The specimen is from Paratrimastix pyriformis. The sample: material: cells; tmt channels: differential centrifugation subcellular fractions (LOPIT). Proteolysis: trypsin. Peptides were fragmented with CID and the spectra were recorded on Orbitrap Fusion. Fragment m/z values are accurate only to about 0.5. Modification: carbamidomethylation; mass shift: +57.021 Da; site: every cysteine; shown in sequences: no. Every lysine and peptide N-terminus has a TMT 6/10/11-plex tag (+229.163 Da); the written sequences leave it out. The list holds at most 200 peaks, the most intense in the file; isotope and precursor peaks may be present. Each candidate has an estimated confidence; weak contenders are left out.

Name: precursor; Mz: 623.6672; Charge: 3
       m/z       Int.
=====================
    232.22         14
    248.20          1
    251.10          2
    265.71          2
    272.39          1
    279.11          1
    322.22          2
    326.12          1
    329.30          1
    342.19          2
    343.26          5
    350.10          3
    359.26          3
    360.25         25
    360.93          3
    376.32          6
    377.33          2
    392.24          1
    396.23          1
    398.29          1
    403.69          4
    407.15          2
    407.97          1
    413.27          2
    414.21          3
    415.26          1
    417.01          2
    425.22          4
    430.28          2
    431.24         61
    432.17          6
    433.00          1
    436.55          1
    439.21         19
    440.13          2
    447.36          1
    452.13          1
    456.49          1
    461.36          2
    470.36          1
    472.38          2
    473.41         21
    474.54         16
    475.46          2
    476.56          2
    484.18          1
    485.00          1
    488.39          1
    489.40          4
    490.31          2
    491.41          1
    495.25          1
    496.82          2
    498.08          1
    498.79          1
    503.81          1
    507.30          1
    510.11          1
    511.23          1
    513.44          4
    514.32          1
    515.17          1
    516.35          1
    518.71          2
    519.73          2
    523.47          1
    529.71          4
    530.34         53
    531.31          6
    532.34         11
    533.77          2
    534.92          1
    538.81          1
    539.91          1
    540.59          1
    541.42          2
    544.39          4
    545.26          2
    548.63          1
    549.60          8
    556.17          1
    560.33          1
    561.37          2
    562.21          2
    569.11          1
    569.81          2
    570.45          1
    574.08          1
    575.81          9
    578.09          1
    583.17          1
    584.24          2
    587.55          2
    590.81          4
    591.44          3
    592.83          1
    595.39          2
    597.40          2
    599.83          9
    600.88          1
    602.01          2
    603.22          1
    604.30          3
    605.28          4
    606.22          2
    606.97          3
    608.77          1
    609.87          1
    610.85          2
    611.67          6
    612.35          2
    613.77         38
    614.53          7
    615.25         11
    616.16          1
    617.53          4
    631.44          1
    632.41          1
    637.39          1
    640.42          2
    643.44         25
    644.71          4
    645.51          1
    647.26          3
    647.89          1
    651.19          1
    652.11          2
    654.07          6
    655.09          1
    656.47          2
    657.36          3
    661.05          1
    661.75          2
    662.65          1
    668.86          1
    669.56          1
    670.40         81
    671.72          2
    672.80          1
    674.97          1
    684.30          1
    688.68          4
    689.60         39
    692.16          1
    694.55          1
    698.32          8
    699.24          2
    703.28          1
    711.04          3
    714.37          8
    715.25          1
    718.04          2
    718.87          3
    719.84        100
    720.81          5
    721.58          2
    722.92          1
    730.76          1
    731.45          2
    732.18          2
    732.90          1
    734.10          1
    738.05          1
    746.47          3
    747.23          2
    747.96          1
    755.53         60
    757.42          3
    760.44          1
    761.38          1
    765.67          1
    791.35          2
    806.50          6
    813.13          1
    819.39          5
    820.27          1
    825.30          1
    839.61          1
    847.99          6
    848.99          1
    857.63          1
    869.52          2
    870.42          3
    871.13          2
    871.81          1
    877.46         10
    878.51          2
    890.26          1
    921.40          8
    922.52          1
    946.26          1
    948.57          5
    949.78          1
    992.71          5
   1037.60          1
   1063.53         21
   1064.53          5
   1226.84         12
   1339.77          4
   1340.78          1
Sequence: LWQGYADYLVAQGR [near certain, 99%]
PTMs: only the fixed ones; Error: +0.7 ppm; Cleavages seen: 12 of 13; Organism: Paratrimastix pyriformis; Observed mass: 1867.980 Da; Order not fixed by the main ion series: W2-Q3
Matched peaks: 719.84: b10^2, 670.40: b9^2, 431.24: y4, 755.53: b11^2, 530.34: y5, 613.77: b8^2, 360.25: y3, 643.44: y6, 1063.53: b7, 439.21: b5^2, 232.22: y2, 532.34: b7^2, 877.46: b5, 714.37: b4, 921.40: y8, 847.99: b13^2, 806.50: y7, 531.31: y5+i, 432.17: y4+i, 1064.53: b7+i, 948.57: b6, 343.26: b1, 1339.77: b9, 606.97: y11^2, 414.21: y4-NH3, 657.36: b3, 640.42: b3-NH3, 496.82: y9^2, 322.22: y6^2, 878.51: b5+i, 922.52: y8+i, 715.25: b4+i